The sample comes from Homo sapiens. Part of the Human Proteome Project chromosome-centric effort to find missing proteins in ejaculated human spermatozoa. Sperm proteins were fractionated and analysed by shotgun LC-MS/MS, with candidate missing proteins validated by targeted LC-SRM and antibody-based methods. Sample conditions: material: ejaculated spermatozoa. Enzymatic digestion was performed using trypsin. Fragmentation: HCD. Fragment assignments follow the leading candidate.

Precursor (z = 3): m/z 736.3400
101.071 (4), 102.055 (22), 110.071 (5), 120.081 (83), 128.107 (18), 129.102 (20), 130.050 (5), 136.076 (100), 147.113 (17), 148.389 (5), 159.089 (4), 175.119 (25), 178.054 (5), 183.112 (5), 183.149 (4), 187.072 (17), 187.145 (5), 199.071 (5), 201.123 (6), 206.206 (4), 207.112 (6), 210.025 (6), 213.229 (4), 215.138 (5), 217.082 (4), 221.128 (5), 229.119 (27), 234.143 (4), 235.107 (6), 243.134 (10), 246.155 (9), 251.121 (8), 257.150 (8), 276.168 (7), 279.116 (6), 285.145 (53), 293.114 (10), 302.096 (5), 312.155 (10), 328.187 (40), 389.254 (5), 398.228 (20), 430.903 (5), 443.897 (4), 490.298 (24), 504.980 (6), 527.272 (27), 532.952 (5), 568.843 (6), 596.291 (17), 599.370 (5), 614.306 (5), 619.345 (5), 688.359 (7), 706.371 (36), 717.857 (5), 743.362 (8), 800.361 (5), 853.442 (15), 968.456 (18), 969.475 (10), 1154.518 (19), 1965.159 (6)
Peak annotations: y1 = 175.119 | y2 = 276.168 | y3 = 389.254 | y4 = 490.298 | y5 = 619.345 | y6 = 706.371 | y7 = 853.442 | y8 = 968.456 | y10 = 1154.518 | b2 = 285.145 | b3 = 398.228 | b4 = 527.272 | b5 = 614.306 | y6-18 = 688.359 | b5-18 = 596.291 | b6-18 = 743.362 | a1 = 128.107 | a2 = 257.150 | int. EG = 187.072 | int. TL-28 = 187.145 | int. ES-18 = 199.071 | int. SF-28 = 207.112 | int. TL = 215.138 | int. ES = 217.082 | int. SF = 235.107 | int. EI = 243.134 | int. YE = 293.114 | int. GED = 302.096 | immonium E = 102.055 | immonium F = 120.081 | immonium Y = 136.076
Best hit: (+42.01)-IEIESFYEGEDFSETLTR
Match probability: 0.99
Molecular formula: C98H143N21O37
Calculated monoisotopic mass: 2205.9954 Da
Matched intensity: 70%
Bonds covered: 13 of 17
Source protein: Endoplasmic reticulum chaperone BiP (HSPA5, P11021)
Residues: 307-324
Observed mass: 2205.998 Da
Order not shown by the fragments: I1-E2, F6-E8, G9-E10